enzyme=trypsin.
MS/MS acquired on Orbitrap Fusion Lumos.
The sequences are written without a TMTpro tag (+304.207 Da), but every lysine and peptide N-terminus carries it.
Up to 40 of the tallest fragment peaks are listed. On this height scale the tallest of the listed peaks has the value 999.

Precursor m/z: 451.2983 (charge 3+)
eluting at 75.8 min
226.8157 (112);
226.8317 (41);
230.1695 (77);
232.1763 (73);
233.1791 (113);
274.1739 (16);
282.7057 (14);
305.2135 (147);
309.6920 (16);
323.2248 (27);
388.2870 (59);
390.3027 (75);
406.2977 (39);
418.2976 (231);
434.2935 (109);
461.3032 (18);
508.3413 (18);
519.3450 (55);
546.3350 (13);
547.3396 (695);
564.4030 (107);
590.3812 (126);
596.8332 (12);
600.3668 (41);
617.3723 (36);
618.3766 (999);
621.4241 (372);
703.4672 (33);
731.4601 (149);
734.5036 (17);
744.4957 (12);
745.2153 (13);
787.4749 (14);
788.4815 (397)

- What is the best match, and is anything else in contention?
  LEALGIK
Posterior probability: 0.98

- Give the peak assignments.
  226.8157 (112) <unassigned>;
226.8317 (41) <unassigned>;
230.1695 (77) <unassigned>;
232.1763 (73) <unassigned>;
233.1791 (113) <unassigned>;
274.1739 (16) <unassigned>;
282.7057 (14) <y2++>;
305.2135 (147) <cleaved tag>;
309.6920 (16) <unassigned>;
323.2248 (27) <unassigned>;
388.2870 (59) <unassigned>;
390.3027 (75) <a1>;
406.2977 (39) <unassigned>;
418.2976 (231) <b1>;
434.2935 (109) <y1-NH3>;
461.3032 (18) <unassigned>;
508.3413 (18) <unassigned>;
519.3450 (55) <a2>;
546.3350 (13) <unassigned>;
547.3396 (695) <b2>;
564.4030 (107) <y2>;
590.3812 (126) <a3>;
596.8332 (12) <unassigned>;
600.3668 (41) <b3-H2O>;
617.3723 (36) <unassigned>;
618.3766 (999) <b3>;
621.4241 (372) <y3>;
703.4672 (33) <a4>;
731.4601 (149) <b4>;
734.5036 (17) <y4>;
744.4957 (12) <unassigned>;
745.2153 (13) <unassigned>;
787.4749 (14) <unassigned>;
788.4815 (397) <b5>

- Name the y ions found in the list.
  y2, y3 and y4.

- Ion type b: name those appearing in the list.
  b1, b2, b3, b4 and b5.